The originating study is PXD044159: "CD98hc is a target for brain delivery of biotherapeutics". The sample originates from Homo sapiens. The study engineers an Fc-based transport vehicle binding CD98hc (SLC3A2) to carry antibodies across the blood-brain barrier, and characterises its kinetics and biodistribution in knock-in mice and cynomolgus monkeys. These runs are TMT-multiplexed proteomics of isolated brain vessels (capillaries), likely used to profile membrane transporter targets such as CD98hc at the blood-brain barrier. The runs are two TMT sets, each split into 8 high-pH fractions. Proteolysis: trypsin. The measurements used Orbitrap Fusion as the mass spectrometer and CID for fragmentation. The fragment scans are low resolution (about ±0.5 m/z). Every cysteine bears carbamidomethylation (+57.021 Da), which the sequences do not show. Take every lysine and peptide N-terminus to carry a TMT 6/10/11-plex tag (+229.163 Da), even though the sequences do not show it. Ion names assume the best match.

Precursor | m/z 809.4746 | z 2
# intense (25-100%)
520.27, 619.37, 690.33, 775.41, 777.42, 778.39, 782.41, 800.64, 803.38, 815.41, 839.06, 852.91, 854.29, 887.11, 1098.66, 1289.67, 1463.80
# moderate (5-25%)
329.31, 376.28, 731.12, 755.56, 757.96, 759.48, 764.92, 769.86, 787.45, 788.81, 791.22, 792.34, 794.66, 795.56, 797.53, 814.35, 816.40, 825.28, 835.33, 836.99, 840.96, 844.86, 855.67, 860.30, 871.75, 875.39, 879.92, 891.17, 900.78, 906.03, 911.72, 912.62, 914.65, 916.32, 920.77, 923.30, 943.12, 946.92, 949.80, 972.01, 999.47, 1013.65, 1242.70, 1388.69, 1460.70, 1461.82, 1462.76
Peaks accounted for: y1 376.28; y3 520.27; y4 619.37; y6 815.41; y10 1289.67; b1 329.31; b4 690.33; b5 803.38; b7 999.47; b8 1098.66; b10 1242.70; precursor-H2O^2 800.64; y6 iso1 816.40
Suggested sequence: VSCNIPVVSGK (confidence 0.99)
Explained intensity: 31%; Bond coverage: 6 of 10; Protein: Fibrinogen beta chain (FGB, P02675); Protein positions: 229-239; Organism: Homo sapiens; Specificity: one end was not made by the enzyme; Residues whose order the peaks leave open: S2-N4, P6-V7, S9-G10